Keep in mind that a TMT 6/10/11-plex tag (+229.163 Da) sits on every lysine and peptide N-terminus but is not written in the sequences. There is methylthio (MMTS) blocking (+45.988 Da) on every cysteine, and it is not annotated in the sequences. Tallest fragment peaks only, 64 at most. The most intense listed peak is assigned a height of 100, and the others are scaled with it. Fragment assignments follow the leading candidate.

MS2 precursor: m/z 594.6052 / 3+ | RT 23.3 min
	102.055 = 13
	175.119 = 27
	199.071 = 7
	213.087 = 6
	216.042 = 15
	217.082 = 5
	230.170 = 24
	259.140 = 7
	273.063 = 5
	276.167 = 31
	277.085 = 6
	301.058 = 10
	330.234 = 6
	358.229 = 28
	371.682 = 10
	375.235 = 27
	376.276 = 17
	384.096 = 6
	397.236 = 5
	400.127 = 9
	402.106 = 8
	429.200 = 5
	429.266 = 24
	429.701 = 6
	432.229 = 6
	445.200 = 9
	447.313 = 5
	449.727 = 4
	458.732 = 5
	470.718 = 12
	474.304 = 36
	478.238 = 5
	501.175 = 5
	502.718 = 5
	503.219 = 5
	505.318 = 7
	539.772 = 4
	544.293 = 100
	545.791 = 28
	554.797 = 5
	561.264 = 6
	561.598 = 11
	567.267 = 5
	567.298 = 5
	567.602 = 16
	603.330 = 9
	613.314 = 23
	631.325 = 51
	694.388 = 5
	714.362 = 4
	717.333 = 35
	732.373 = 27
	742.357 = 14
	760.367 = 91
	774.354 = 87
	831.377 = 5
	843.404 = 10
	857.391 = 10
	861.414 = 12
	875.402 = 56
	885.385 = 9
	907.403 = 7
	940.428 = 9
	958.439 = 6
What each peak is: {"y1": 175.12, "y2": 276.17, "y3": 375.24, "y4": 474.30, "y5": 717.33, "y6": 774.35, "y7": 875.40, "b1": 358.23, "b2": 429.27, "b3": 544.29, "b4": 631.33, "b5": 760.37, "b6": 907.40, "y2-NH3": 259.14, "y7-H2O": 857.39, "y7-H2O++": 429.20, "y8-CH4SO": 958.44, "y8-H2O++": 502.72, "b4-H2O": 613.31, "b5-H2O": 742.36, "b6-CH4SO": 843.40, "a1": 330.23, "a4": 603.33, "a5": 732.37, "internal-SE-H2O": 199.07, "internal-SE": 217.08, "internal-GY(ph)-CO": 273.06, "internal-EM(ox)": 277.09, "internal-GY(ph)": 301.06, "internal-TGY(ph)-H2O": 384.10, "internal-GY(ph)V": 400.13, "internal-TGY(ph)": 402.11, "internal-TGY(ph)V": 501.18, "imm. E": 102.06, "imm. Y(ph)": 216.04, "tag ion": 230.17, "y8-H2O++ M+1": 503.22}
Sequence: QADSEM(ox)TGY(ph)VVTR
Match probability: 99%
Formula: C68[13C]4H118N18[15N]O29PS
Calculated monoisotopic mass: 1780.7906 Da
Precursor error: +1.8 ppm
Bond coverage: 12 of 12
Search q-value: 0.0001
Taxon: Mus musculus
Order not fixed by the main ion series: none

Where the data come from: The sample under study is from Mus musculus. The protease here was trypsin. MS used: Orbitrap Fusion Lumos.